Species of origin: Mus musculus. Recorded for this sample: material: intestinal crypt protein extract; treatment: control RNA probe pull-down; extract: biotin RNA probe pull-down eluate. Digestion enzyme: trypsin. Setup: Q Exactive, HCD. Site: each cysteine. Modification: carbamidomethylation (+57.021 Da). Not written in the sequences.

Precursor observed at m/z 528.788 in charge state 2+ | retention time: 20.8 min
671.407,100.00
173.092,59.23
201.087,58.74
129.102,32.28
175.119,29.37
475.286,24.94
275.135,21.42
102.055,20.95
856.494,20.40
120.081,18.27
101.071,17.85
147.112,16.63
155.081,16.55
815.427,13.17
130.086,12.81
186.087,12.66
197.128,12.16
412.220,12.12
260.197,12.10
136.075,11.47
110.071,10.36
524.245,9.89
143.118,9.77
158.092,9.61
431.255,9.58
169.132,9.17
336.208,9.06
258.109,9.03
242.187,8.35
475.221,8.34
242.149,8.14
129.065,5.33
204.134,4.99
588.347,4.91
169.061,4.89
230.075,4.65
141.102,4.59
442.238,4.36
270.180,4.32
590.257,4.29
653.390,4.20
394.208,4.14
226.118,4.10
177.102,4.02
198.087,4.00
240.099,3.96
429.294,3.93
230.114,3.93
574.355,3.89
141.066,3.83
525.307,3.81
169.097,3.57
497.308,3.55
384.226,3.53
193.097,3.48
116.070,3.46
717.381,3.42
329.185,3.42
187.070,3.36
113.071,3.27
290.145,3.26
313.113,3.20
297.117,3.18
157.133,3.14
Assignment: AEGQPVGSALK, probability 0.99
PTMs: none
Calculated monoisotopic mass: 1055.5611 Da
Share of listed intensity explained: 64%
Bonds covered: 7 of 10
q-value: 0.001
Protein match: Leucine-rich PPR motif-containing protein, mitochondrial (Lrpprc, Q6PB66)
Location: 672-682
Organism: Mus musculus
Order taken from the database: A1-E2, G7-A9
Matched peaks: {"y7": 671.407, "a2": 173.092, "b2": 201.087, "y1-H2O": 129.102, "y5": 475.286, "imm. E": 102.055, "y9": 856.494, "imm. Q": 101.071, "y1": 147.112, "y1-NH3": 130.086, "int GQ": 186.087, "int PV": 197.128, "int PVGSA": 412.220, "y2": 260.197, "int GQ-CO": 158.092, "int PV-CO": 169.132, "y7++": 336.208, "b3": 258.109, "y2-H2O": 242.187, "int EG-H2O": 169.061, "int QP": 226.118, "b3-H2O": 240.099, "a3": 230.114, "y6": 574.355, "int EG": 187.070}